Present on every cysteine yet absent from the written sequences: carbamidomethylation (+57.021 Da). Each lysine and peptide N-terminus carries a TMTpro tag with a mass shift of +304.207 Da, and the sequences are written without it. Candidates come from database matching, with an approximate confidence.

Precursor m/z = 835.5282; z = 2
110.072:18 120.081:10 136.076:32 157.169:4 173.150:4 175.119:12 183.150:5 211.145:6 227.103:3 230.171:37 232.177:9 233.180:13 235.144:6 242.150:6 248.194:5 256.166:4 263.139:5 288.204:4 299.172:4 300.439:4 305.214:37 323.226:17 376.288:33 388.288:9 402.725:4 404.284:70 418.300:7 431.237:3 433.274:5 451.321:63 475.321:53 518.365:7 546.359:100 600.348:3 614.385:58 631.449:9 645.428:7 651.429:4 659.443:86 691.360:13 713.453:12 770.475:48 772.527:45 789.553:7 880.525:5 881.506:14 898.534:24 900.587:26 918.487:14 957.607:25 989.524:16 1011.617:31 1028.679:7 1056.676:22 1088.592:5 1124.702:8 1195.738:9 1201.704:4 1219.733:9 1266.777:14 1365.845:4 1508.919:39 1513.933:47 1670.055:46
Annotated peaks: 546.359 b3 | 659.443 b4 | 404.284 b1 | 451.321 y1 | 614.385 y2 | 475.321 b2 | 770.475 y4 | 1670.055 prec | 772.527 b5 | 305.214 intact tag | 376.288 a1 | 136.076 imm Y | 1011.617 y6 | 900.587 b6 | 957.607 b7 | 898.534 y5 | 1056.676 b8 | 1266.777 y9 | 881.506 y5-NH3 | 713.453 y3 | 631.449 a4 | 1219.733 b9 | 1195.738 y8 | 1124.702 y7 | 518.365 a3 | 1028.679 a8 | 242.150 int. LQ | 235.144 int. VY-CO | 263.139 int. VY | 256.166 int. AAI | 299.172 int. LQG
Assignment: VAAILQGVYK, probability 99%
Precursor mass error: -0.3 ppm
Matched intensity: 72%
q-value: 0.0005
Neutral mass: 1669.042 Da
Stretches of unproven order: none

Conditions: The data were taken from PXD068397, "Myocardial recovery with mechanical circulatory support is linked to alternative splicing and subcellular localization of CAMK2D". Derived from Homo sapiens. Protease used: trypsin. Instrument = Q Exactive HF-X. The software merged each recognised isotope cluster into one peak at charge 1.